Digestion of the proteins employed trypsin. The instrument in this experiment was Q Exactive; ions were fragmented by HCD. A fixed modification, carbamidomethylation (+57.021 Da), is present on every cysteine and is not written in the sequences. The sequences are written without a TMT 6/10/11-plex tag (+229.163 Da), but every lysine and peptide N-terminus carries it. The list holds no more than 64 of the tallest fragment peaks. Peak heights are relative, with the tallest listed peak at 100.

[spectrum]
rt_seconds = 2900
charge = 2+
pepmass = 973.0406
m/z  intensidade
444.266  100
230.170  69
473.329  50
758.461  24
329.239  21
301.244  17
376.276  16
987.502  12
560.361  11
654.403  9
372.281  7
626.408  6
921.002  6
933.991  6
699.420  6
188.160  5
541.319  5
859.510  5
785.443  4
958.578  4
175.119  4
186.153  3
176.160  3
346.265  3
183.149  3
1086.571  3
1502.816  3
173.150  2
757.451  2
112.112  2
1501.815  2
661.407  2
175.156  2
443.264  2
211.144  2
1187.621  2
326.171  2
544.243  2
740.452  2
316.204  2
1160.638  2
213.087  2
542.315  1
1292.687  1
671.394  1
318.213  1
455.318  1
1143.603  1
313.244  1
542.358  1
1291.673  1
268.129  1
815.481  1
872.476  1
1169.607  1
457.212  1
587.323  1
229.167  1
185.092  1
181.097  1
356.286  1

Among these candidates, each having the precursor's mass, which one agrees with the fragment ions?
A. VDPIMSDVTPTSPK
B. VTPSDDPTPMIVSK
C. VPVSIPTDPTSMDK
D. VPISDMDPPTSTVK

Best fit: A

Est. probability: 0.99
Annotation:
183.15: internal PI-CO
185.09: internal SP
211.14: internal PI
213.09: internal DP
230.17: cleaved tag
301.24: a1
326.17: internal DPI
329.24: b1
376.28: y1
444.27: b2
455.32: y2-H2O
457.21: internal DPIM
473.33: y2
541.32: b3
544.24: internal PIMSD
560.36: y3
626.41: a4
654.40: b4
661.41: y4
740.45: y5-H2O
757.45: a5
758.46: y5
785.44: b5
859.51: y6
872.48: b6
958.58: y7
987.50: b7
1086.57: b8
1143.60: y9-NH3
1160.64: y9
1169.61: b9-H2O
1187.62: b9
1291.67: y10
1292.69: y10 isotope
1501.82: y12
1502.82: y12 isotope